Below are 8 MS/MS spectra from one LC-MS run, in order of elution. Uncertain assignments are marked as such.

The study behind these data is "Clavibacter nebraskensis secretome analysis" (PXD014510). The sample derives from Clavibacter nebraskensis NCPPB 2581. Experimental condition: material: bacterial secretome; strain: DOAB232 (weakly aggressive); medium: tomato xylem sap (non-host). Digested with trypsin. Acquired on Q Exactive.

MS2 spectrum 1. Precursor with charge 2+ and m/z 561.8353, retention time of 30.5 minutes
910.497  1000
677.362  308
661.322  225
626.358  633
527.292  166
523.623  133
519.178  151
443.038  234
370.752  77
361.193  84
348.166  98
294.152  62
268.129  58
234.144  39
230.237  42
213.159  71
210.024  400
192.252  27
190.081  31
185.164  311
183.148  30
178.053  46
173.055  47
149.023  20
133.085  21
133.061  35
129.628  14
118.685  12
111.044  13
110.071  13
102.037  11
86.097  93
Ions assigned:
234.14  y2
527.29  y5
626.36  y6
910.50  y9
213.16  b2
185.16  a2
86.10  L/I immonium
110.07  H immonium
Suggested sequence: LVGNIVGHVSK (90%)
Mods: none
Bonds covered: 4 of 10
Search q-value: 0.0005
Protein: Catalase (katA, A0AAI8ZGQ4)
Residues: 442-452

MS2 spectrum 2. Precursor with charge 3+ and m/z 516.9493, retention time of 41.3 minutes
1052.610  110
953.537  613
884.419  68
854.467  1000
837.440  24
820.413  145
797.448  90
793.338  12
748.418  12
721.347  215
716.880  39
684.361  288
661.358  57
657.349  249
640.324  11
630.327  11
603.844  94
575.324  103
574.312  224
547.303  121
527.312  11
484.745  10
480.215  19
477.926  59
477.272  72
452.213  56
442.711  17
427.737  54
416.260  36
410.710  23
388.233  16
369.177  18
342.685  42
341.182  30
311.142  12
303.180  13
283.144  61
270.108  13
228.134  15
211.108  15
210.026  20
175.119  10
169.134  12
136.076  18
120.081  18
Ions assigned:
175.12  y1
303.18  y3
416.26  y4
547.30  y5
684.36  y6
342.69  y6 2+
797.45  y7
854.47  y8
427.74  y8 2+
953.54  y9
477.27  y9 2+
1052.61  y10
603.84  y12 2+
661.36  y13 2+
228.13  b2
837.44  y8-NH3
211.11  b2-NH3
480.22  b5-NH3
270.11  int(DGP)
369.18  int(DGPV)
Suggested sequence: VQDGPVVGIHMIGAR (99%)
Mods: none
Bonds covered: 11 of 14
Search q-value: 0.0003
Protein: Dihydrolipoyl dehydrogenase (lpdB, A0AAI8ZII5)
Residues: 393-407

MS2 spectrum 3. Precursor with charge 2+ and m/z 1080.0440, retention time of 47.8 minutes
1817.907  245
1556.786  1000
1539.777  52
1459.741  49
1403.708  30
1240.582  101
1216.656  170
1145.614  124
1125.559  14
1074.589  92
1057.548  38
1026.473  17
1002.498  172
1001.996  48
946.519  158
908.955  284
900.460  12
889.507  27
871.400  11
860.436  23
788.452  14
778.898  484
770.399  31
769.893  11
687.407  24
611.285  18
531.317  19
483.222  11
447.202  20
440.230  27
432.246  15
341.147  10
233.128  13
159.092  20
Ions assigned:
432.25  y4
531.32  y5
687.41  y7
788.45  y8
889.51  y9
946.52  y10
1074.59  y11
1145.61  y12
1216.66  y13
1459.74  y16
1556.79  y17
778.90  y17 2+
860.44  y18 2+
908.96  y19 2+
1002.00  y20 2+
440.23  b4
1057.55  y11-NH3
1539.78  y17-NH3
769.89  y17-H2O 2+
770.40  y17-NH3 2+
900.46  y19-NH3 2+
341.15  int(PGGE)
447.20  int(WPY)
483.22  int(PGGEAA)
159.09  W immonium
Suggested sequence: GVWPYPGGEAAQGTTGVVDAVK (99%)
Mods: none
Bonds covered: 14 of 21
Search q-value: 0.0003
Protein: Phosphate-binding protein (pstS, A0AAI8ZK21)
Residues: 212-233

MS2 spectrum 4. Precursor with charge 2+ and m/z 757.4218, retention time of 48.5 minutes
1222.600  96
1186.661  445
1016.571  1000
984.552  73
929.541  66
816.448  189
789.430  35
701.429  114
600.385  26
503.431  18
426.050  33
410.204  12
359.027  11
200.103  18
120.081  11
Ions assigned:
600.39  y6
701.43  y7
816.45  y8
929.54  y9
1016.57  y10
1186.66  y12
200.10  b3
Suggested sequence: AGAQGISLDTGLAAIR (90%)
Mods: none
Bonds covered: 7 of 15
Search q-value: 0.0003
Protein: Alpha-D-phosphohexomutase (CMN_00998, A0AAI9EJY1)
Residues: 119-134

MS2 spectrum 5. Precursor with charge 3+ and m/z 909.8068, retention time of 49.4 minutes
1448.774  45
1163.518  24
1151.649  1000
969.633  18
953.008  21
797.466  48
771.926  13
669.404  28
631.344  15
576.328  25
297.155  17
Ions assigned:
669.40  y6
797.47  y7
1151.65  y11
576.33  y11 2+
631.34  y12-H2O 2+
297.16  int(PAQ)
Suggested sequence: DASALTATTAYVDPAQPGTVQLVQGPR (60%); alternatively something else (40%)

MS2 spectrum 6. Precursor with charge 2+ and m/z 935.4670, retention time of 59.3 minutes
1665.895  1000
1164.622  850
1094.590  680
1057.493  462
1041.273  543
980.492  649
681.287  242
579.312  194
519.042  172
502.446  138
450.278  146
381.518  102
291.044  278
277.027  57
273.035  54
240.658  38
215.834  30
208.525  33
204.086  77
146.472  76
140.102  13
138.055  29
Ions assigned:
450.28  y4
579.31  y5
980.49  y10
1164.62  y12
Suggested sequence: GGDDTLFALSAGSVEFGVK (60%); alternatively something else (40%)

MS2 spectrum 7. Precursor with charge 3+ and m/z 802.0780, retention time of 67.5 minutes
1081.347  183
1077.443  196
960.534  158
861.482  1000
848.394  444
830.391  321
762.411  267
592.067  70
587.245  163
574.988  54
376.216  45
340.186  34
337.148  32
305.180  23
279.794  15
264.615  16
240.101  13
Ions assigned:
305.18  y3
376.22  y4
762.41  y7
861.48  y8
960.53  y9
848.39  b7
337.15  b3-NH3
587.25  b5-NH3
830.39  b7-H2O
340.19  int(PIE)
Suggested sequence: QPQYSPFPIEEQVVSIWAGTK (90%)
Mods: none
Bonds covered: 6 of 20
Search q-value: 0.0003
Protein: ATP synthase subunit alpha (atpA, A0AAI9EK26)
Residues: 434-454

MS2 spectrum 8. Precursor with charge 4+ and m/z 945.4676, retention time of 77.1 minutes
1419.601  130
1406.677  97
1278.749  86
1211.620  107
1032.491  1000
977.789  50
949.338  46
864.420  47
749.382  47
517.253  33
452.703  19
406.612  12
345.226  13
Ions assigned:
345.23  y3
749.38  y7
864.42  y8
1032.49  y10
1211.62  b12-H2O
Suggested sequence: GTPVSTTC[Carbamidomethyl]AQLLPDLAEFGLGFASEALPADTSTDGLR (60%); alternatively something else (40%)